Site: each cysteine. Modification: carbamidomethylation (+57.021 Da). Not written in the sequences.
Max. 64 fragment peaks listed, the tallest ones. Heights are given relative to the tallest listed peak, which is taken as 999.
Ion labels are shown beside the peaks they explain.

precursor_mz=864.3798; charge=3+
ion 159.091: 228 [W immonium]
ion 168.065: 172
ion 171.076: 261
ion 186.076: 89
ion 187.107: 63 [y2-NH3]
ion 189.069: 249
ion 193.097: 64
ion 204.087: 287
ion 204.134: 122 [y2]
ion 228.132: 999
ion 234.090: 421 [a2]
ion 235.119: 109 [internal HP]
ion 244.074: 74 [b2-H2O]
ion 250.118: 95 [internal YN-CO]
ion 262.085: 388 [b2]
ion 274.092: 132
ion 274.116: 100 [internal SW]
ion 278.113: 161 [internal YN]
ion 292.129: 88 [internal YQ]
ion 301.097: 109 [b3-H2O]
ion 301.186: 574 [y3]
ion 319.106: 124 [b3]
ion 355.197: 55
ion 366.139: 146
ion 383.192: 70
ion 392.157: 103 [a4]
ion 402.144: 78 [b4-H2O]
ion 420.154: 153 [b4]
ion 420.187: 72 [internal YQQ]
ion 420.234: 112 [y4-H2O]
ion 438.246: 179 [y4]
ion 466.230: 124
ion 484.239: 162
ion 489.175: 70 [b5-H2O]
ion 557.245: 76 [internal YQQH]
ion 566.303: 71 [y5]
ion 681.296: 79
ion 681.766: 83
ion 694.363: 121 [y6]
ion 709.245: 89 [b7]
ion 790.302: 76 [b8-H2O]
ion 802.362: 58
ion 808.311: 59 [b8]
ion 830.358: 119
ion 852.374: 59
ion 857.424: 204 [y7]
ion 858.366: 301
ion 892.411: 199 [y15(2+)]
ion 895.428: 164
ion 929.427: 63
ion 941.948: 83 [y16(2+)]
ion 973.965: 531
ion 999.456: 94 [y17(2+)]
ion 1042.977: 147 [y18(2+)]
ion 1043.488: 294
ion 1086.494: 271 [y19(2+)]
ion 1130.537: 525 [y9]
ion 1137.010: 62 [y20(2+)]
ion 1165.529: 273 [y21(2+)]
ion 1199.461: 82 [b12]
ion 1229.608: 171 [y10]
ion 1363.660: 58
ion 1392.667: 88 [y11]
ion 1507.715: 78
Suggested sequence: CTGTSSDVGGYNYVSWYQQHPGK
ID confidence: near certain
Chemical formula: C113H159N31O38S
Calculated monoisotopic mass: 2590.1183 Da
Backbone bonds with an ion: 16 of 22
Specificity: one end was not made by the enzyme

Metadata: Conditions of this sample: material: serum. The peptides come from proteins digested with trypsin. Fragmentation mode: HCD.